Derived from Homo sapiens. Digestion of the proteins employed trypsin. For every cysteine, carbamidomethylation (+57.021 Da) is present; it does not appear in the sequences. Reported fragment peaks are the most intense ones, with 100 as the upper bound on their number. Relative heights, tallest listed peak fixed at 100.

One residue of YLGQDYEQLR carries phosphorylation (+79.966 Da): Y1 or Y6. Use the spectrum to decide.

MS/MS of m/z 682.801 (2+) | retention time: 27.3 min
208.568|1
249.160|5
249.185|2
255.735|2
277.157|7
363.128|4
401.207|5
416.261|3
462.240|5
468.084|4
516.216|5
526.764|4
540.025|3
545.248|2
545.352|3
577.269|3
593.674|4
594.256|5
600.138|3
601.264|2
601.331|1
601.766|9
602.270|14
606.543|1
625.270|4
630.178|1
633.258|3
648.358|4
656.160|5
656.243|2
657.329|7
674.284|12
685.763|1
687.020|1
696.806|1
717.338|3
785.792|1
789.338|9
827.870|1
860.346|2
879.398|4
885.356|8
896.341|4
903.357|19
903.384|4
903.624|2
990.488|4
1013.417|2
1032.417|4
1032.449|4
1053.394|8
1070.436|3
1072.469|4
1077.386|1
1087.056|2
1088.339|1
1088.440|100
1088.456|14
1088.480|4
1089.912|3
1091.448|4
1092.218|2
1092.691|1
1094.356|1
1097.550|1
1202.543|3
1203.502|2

The peptide is YLGQDY[+79.9663]EQLR; the site is Y6. Compatible with b_2 at 277.157, y_6 at 903.357 and y_8 at 1088.440: Y6. Not compatible: Y1.

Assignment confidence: confident
Explained peaks: y_3 416.261, y_6 903.357, y_7^2 516.216, y_8 1088.440, y_9^2 601.264, b_2 277.157, b_4 462.240, b_5 577.269, b_8 1077.386, y_6-H2O 885.356, y_7-H2O 1013.417, y_8-H2O 1070.436, a_2 249.160, precursor-NH3^2 674.284